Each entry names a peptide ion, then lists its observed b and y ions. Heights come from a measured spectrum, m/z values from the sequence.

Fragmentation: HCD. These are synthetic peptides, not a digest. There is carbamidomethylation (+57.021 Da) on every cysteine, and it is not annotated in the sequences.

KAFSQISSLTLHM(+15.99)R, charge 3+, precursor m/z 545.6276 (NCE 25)
175.119 83 y1+
230.110 83 y3++
286.652 166 y4++
322.154 166 y2+
337.176 333 y5++
381.711 166 b7++
393.718 83 y6++
437.234 83 y7++
459.213 583 y3+
480.750 250 y8++
532.293 250 b10++
537.292 166 y9++
562.298 250 b5+
572.297 416 y4+
644.838 250 y11++
657.364 166 b12++
673.345 666 y5+
675.382 166 b6+
718.372 749 y12++
753.890 999 y13++
786.429 83 y6+
849.446 250 b8+
873.461 166 y7+
960.493 250 y8+
962.531 166 b9+

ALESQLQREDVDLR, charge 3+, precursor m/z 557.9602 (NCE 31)
175.119 60 y1+
185.128 220 b2+
288.203 230 y2+
314.171 20 b3+
403.230 20 y3+
451.738 60 y7++
502.298 80 y4+
515.767 80 y8++
572.309 120 y9++
617.325 20 y5+
636.339 70 y10++
679.855 519 y11++
744.376 999 y12++
746.368 20 y6+
800.918 50 y13++

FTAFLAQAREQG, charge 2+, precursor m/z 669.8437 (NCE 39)
204.098 35 y2+
249.123 209 b2+
320.160 279 b3+
467.229 35 b4+
489.242 139 y4+
560.279 267 y5+
688.337 383 y6+
759.374 999 y7+
872.458 616 y8+
1019.527 360 y9+
1090.564 360 y10+
1191.612 58 y11+

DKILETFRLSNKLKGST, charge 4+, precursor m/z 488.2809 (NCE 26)
120.066 200 y1+
244.129 300 b2+
357.213 200 b3+
451.261 200 y12+++
505.298 300 y5+
531.970 599 y14+++
569.665 999 y15+++
611.019 300 b16+++
676.388 200 y12++
740.910 400 y13++
797.452 200 y14++

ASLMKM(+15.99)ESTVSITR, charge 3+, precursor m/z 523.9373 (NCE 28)
159.076 120 b2+
175.119 70 y1+
238.645 30 y4++
272.160 50 b3+
276.167 90 y2+
288.179 40 y5++
338.703 10 y6++
389.251 150 y3+
403.201 20 b4+
404.191 30 b7++
447.707 30 b8++
476.283 999 y4+
498.230 20 b9++
531.296 20 b5+
575.351 330 y5+
584.306 140 y10++
591.281 10 b11++
649.826 200 y11++
676.399 210 y6+
706.368 190 y12++
749.884 110 y13++
763.431 50 y7+
807.374 80 b7+
892.473 30 y8+
894.406 40 b8+
995.454 90 b9+
1039.509 40 y9+

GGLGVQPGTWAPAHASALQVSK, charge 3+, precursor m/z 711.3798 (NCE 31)
147.113 40 y1+
228.134 120 b3+
234.145 110 y2+
285.156 290 b4+
333.213 100 y3+
384.224 180 b5+
461.272 30 y4+
470.764 60 y9++
512.283 60 b6+
554.809 120 y11++
574.356 20 y5+
590.328 130 y12++
683.367 90 y13++
732.425 100 y7+
733.891 40 y14++
762.402 80 y15++
803.462 120 y8+
810.928 999 y16++
874.958 10 y17++
940.521 80 y9+
953.003 30 y19++
953.484 10 b10+
1011.558 30 y10+
1108.611 629 y11+
1179.648 160 y12+
1365.727 50 y13+
1523.797 20 y15+
1620.849 30 y16+

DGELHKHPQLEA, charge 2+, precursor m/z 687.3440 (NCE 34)
173.056 185 b2+
219.098 71 y2+
302.098 999 b3+
332.182 100 y3+
415.182 143 b4+
457.728 157 b8++
460.240 86 y4+
480.257 228 y8++
521.757 899 b9++
536.799 128 y9++
552.241 657 b5+
557.293 871 y5+
578.299 514 b10++
629.831 171 y11++
642.820 471 b11++
680.336 442 b6+
694.352 200 y6+
817.395 171 b7+
822.447 243 y7+
959.506 285 y8+
1042.506 128 b9+
1072.590 43 y9+

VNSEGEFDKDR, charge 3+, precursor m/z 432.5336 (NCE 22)
175.119 30 y1+
214.119 150 b2+
301.151 10 b3+
340.672 20 y5++
418.241 20 y3+
433.704 200 y7++
498.225 90 y8++
541.741 999 y9++
598.763 849 y10++
680.336 30 y5+
866.400 40 y7+

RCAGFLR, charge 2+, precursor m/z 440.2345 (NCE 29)
175.119 999 y1+
288.203 40 y2+
296.637 10 b5++
317.139 20 b2+
388.176 20 b3+
445.198 240 b4+
492.293 110 y4+
563.330 300 y5+
592.266 869 b5+
705.350 529 b6+
723.361 679 y6+